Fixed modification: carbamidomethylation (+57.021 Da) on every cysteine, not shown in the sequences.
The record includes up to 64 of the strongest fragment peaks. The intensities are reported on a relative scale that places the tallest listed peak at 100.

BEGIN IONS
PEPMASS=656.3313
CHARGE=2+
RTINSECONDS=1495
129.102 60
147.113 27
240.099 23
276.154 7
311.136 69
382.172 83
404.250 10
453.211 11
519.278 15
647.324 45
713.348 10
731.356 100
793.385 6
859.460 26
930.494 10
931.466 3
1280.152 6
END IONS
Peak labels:
147.11 y1
276.15 y2
404.25 y3
519.28 y4
731.36 y6
859.46 y7
930.49 y8
240.10 b2
311.14 b3
382.17 b4
453.21 b5
793.39 b8
129.10 y1-H2O
713.35 y6-H2O
647.32 precursor-H2O++
Peptide call: [Gln->pyro-Glu]-QQAAAKPDDKEK - high
PTMs: cyclisation to pyroglutamate on the N-terminus | Theoretical neutral mass: 1310.6466 Da | Precursor mass error: +1.1 ppm | Share of listed intensity explained: 98% | Bonds covered: 9 of 11 | Source protein: ATP-dependent RNA helicase RhlE (rhlE, Q88D48) | Protein positions: 432-443 | Taxon: Pseudomonas putida | Measured neutral mass: 1310.648 Da

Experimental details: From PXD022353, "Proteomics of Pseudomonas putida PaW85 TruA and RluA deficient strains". Taxonomy: Pseudomonas putida KT2440. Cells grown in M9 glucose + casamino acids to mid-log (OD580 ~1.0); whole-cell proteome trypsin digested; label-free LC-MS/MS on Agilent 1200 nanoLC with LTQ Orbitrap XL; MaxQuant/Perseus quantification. Conditions of this sample: strain: PaW85 (KT2440 isogenic); material: whole cells; genotype: rluA deletion; medium: M9 glucose + casamino acids; time: mid-log phase. Digestion was done with trypsin. Acquired on LTQ Orbitrap XL.